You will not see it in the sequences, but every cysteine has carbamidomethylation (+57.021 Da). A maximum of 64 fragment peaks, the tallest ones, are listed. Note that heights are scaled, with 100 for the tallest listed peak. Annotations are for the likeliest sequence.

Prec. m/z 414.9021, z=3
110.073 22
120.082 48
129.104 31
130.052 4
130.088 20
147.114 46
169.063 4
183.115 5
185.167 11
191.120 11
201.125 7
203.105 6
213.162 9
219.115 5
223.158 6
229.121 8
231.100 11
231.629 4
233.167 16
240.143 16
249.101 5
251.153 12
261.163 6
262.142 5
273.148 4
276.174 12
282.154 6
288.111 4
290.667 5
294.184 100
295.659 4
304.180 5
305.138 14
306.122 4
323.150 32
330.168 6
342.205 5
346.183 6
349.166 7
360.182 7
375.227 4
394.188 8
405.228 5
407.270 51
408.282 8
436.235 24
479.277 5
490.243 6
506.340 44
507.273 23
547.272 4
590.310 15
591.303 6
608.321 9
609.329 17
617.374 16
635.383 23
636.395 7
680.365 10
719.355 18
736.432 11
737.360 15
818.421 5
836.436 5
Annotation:
  294.18 y2
  407.27 y3
  120.08 imm F
  147.11 y1
  506.34 y4
  323.15 b3
  129.10 y1-H2O
  436.24 b4
  507.27 b5
  635.38 y5
  110.07 imm H
  130.09 y1-NH3
  719.36 b7-H2O
  617.37 y5-H2O
  233.17 int IF-CO
  737.36 b7
  590.31 b6-H2O
  305.14 b3-H2O
  251.15 int HL
  276.17 y2-H2O
  185.17 int VI-CO
  736.43 y6
  231.10 int TE
  608.32 b6
  213.16 int VI
  229.12 int EV
  360.18 b7-H2O++
  201.13 int EV-CO
  203.11 int TE-CO
  490.24 b5-NH3
  261.16 int IF
  223.16 int HL-CO
  330.17 int TEV
  836.44 b8
  818.42 b8-H2O
  479.28 a5
  342.21 int EVI
  169.06 b2-NH3
  295.66 b6-H2O++
  306.12 b3-NH3
Suggested sequence: GQHLATEVIFK
Confidence: 99%
Formula: C57H91N15O16 | Theoretical neutral mass: 1241.6768 Da | Error: +6.1 ppm | Matched intensity: 82% | Cleavages seen: 8 of 10 | Protein match: Torsin-1B (TOR1B, O14657) | Location: 78-88 | Observed mass: 1241.684 Da | Residues whose order the peaks leave open: G1-H3

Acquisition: The biological material was derived from Homo sapiens. Fragmentation = HCD.